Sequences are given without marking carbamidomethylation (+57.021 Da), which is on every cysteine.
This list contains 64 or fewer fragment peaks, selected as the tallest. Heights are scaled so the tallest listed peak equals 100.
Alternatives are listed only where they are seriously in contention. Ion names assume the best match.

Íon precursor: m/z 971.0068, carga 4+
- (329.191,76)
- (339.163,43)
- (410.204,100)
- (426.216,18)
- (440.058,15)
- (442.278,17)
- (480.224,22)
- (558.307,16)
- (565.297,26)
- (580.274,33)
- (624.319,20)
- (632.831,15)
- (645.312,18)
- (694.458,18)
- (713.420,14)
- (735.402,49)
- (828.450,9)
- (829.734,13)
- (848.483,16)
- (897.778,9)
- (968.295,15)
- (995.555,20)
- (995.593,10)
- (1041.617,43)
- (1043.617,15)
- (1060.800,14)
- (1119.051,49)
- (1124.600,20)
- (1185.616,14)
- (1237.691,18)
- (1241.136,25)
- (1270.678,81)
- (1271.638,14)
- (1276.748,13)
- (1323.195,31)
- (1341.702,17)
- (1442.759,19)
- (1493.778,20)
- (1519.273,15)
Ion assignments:
mz,ion
565.297,y5
735.402,y7
848.483,y8
995.555,y9
1119.051,b21-H2O^2+
1124.600,y10
1185.616,y20^2+
1237.691,y11
1241.136,b23^2+
1270.678,y22-H2O^2+
1323.195,y23^2+
1493.778,b15-H2O
Possible identities:
1. VIKPDADAQNIASSTEREELSLIYIEFLGIFGDVK | 90%
Calculated monoisotopic mass: 3880.0146 Da; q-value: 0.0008

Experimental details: Organism(s): Arabidopsis thaliana. Conditions of this sample: extract: IgG bead affinity purification, in-gel tryptic digest. The peptides result from digestion with trypsin. These spectra were measured on maXis.